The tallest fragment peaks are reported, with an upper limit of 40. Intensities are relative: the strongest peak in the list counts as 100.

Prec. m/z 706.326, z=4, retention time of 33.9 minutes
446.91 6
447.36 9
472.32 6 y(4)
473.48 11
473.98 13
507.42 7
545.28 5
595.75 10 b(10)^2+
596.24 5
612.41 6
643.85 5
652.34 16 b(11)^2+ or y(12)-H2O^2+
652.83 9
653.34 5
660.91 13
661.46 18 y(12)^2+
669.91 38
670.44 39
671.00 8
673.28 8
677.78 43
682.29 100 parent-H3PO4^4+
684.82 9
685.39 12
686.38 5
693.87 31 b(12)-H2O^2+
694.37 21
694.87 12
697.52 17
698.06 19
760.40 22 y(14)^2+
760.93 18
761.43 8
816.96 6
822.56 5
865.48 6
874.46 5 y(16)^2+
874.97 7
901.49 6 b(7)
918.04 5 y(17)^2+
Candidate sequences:
1) DNEEREQSSDLTPSGDVS[Phospho]PVKPLSR [0.35]
2) DNEEREQSSDLT[Phospho]PSGDVSPVKPLSR [0.35]
3) DNEEREQSSDLTPS[Phospho]GDVSPVKPLSR [0.10]
The fragments leave the site open.
Source protein: Microprocessor complex subunit DGCR8 (DGCR8, Q8WYQ5); Position in protein: 360-384; Measured neutral mass: 2821.275 Da

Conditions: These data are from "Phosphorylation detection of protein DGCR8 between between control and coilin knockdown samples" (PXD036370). organism=Homo sapiens. Sample conditions: material: DGCR8 protein gel band; genotype: coilin knockdown; extract: in-gel tryptic digest. Digestion: trypsin. MS instrument: Orbitrap Fusion | fragmentation: CID. Expect fragment mass errors of up to 0.5 m/z.